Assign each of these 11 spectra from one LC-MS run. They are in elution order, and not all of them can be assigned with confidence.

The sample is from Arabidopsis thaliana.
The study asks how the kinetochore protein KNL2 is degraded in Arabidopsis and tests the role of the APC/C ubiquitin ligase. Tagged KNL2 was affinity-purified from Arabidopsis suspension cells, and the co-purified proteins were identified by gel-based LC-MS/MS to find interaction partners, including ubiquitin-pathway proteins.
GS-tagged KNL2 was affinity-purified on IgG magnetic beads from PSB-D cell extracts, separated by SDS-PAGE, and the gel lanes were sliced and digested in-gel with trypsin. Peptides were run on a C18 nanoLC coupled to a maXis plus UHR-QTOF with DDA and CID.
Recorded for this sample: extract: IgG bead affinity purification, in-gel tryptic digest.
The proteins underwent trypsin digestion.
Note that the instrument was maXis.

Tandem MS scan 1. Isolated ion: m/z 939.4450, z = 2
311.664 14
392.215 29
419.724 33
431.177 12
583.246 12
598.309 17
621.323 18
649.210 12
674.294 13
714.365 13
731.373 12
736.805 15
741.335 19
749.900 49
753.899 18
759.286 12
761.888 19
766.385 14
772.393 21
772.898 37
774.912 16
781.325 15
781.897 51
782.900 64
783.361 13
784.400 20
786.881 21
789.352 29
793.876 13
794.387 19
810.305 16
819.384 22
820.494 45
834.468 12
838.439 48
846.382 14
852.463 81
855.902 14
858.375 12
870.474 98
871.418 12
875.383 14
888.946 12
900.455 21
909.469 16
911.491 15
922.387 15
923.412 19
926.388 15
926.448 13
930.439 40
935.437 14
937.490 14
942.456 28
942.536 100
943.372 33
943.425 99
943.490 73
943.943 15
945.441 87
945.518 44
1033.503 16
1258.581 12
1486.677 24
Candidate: not identified

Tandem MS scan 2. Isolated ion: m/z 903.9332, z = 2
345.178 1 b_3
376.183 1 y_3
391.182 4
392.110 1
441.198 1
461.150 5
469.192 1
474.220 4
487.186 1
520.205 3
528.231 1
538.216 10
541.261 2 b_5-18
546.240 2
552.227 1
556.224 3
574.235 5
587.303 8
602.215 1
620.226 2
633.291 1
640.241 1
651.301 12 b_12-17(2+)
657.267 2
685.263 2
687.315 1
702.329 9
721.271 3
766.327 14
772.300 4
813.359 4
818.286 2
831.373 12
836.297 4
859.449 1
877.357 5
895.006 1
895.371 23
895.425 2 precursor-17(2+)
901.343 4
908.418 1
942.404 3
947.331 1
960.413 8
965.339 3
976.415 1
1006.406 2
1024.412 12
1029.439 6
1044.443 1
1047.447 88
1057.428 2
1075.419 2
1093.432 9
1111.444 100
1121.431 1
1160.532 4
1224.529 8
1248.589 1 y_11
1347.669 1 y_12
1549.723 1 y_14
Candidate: EKSN(deam)VTETDIAEINDK
Posterior probability: 50%
Close rivals: anything else (confidence 50%)

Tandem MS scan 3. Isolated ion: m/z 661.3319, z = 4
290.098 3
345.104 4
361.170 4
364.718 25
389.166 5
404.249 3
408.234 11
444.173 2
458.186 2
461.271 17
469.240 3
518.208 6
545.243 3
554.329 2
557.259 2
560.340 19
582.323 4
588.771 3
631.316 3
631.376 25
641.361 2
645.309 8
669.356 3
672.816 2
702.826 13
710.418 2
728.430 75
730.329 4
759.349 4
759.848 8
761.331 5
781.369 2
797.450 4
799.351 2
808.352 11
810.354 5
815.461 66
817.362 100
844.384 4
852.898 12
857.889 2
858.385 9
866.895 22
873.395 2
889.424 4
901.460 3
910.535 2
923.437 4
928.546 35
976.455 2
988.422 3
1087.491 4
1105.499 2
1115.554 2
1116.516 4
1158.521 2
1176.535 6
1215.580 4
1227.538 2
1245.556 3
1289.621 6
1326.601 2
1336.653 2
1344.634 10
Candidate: none found

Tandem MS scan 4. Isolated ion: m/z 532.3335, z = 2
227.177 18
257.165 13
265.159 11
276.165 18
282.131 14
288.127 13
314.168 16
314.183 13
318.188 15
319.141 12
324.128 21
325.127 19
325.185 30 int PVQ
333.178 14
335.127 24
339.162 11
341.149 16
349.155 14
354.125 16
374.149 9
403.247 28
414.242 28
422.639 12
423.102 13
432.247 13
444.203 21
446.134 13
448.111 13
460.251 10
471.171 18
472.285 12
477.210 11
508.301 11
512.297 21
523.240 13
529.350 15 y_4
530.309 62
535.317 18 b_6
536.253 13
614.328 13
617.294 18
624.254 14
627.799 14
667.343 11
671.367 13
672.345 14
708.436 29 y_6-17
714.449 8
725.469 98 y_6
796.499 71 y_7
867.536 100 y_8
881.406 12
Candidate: VPAAPVQLIR
Posterior probability: 70%
Close rivals: anything else (confidence 30%)

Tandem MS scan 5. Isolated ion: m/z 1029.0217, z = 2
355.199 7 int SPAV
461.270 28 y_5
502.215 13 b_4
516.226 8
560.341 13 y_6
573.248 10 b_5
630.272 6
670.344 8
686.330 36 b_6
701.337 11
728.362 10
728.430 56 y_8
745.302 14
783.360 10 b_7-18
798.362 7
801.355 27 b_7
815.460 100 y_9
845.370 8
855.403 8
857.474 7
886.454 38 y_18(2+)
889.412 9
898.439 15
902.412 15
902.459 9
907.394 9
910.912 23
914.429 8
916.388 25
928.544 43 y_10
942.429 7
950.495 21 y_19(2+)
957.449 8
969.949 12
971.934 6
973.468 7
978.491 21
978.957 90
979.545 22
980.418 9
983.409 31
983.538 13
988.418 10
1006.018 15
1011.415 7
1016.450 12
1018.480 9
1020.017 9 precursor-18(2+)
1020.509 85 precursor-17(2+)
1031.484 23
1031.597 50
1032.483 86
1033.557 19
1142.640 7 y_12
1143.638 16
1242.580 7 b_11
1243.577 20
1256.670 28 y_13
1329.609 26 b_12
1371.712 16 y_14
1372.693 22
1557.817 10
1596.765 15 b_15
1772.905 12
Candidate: (ac)-DKSEAIDNDVISPAVGSGIK
Posterior probability: 65%
Close rivals: anything else (confidence 35%)

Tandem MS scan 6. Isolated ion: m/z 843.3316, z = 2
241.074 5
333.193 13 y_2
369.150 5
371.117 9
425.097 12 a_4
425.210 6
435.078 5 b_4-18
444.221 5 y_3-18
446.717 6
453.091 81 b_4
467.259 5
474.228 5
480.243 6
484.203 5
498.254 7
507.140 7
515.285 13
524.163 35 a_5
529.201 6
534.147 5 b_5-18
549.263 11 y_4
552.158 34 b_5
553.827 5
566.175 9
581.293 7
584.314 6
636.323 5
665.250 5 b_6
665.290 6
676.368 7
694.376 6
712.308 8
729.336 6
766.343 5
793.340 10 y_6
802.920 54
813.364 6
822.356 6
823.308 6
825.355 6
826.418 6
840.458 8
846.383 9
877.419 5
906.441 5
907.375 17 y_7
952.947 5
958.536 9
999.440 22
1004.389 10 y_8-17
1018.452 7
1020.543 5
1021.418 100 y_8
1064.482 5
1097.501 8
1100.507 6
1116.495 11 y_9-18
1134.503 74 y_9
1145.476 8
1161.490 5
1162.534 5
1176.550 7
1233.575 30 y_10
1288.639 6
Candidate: DGC(triox)EVINNEDSEWK
Posterior probability: 85%
Close rivals: anything else (confidence 15%)
Modifications: trioxidation on C3; Precursor mass error: -2.1 ppm

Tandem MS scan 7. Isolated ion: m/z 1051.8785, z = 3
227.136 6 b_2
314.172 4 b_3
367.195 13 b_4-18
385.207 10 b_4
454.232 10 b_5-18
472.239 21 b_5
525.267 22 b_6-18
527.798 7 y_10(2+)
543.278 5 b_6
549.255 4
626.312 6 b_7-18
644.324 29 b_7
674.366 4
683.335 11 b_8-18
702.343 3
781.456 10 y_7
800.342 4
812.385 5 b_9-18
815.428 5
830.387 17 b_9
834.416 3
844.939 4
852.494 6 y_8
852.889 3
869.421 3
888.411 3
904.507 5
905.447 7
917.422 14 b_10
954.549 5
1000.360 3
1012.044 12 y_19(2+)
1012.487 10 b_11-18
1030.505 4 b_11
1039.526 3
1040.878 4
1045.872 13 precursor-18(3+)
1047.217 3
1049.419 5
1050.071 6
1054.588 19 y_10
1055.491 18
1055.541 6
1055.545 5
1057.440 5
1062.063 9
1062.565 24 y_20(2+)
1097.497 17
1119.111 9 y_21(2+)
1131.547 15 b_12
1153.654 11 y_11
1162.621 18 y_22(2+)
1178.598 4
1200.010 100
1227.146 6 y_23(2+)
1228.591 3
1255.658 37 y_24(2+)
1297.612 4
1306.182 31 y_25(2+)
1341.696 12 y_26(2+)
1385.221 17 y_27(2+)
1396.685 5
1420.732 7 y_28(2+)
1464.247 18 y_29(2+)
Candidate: (+26)-VTSASATGESLTSEQQNGLLVTTASPHSLLK
Posterior probability: 90%
Modifications: an acetaldehyde adduct on the N-terminus; Precursor mass error: -2.0 ppm

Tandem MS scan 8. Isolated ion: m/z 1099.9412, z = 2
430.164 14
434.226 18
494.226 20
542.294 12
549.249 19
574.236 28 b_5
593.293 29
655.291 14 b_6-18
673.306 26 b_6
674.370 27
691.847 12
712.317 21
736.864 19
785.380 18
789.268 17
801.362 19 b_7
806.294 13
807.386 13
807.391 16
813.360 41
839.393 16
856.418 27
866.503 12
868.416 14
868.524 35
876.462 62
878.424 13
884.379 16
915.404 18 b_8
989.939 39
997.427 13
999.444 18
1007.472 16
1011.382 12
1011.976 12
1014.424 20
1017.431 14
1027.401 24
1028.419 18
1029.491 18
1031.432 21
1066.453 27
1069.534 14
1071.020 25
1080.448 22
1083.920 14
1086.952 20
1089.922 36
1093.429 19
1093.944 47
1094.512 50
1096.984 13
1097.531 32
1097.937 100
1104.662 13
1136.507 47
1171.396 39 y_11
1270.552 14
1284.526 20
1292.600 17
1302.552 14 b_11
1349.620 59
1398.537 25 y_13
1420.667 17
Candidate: LDESEVQNLC(cam)NDGDNGSEGF
Posterior probability: 90%
Modifications: carbamidomethylation on C10; Precursor mass error: -1.2 ppm; From protein: Kinetochore-associated protein KNL-2 homolog (KNL2, F4KCE9)

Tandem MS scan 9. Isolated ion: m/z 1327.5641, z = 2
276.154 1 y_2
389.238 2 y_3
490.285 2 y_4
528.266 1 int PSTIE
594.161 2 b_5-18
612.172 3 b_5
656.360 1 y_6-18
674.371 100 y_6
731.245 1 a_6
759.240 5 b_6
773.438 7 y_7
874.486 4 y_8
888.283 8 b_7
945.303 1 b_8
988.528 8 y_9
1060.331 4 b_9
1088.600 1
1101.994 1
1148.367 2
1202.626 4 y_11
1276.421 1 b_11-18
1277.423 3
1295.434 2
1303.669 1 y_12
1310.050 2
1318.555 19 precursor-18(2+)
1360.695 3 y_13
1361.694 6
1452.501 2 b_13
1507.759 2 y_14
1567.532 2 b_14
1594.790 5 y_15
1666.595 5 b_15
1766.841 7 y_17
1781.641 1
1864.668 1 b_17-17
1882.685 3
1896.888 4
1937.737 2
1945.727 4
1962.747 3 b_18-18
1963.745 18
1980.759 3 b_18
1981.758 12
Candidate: VC(cam)NSC(triox)FEGDSFGTDVNTVPSTIEK
Posterior probability: 85%
Close rivals: anything else (confidence 15%)
Modifications: carbamidomethylation on C2 and trioxidation on C5; Precursor mass error: -0.9 ppm

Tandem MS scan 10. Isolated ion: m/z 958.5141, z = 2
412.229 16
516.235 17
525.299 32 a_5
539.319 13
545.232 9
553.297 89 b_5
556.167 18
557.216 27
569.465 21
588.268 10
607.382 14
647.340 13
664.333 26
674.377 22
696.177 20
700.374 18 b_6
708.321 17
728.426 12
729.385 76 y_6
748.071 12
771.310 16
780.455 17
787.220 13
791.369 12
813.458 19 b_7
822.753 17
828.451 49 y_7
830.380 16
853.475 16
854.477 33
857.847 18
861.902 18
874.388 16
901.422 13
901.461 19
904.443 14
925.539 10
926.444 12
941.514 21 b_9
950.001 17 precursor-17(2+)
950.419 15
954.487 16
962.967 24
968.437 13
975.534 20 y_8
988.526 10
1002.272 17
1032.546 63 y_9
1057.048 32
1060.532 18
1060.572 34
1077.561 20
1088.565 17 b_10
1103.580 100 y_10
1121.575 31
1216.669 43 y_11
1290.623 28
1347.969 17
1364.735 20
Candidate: (+26)-EGINIFLAGFVPTENLR
Posterior probability: 40%
Close rivals: anything else (confidence 60%)

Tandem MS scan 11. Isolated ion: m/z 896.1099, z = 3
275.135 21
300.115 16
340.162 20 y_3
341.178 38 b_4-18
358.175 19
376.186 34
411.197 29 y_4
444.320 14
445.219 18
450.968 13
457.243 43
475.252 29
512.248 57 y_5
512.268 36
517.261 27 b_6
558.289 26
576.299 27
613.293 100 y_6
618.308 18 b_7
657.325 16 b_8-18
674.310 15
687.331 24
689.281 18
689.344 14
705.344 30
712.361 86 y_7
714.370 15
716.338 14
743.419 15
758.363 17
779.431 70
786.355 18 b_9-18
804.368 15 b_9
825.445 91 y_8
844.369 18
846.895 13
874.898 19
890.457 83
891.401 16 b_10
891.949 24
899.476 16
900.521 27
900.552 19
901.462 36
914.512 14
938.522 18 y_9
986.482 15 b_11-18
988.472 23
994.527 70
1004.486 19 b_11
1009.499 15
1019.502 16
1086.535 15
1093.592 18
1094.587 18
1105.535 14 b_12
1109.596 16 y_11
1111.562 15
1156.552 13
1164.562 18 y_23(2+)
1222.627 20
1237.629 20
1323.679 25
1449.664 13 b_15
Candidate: VTSASATGESLTSEQQNGLLVTTASPH
Posterior probability: 99%
Modifications: none; Precursor mass error: -0.5 ppm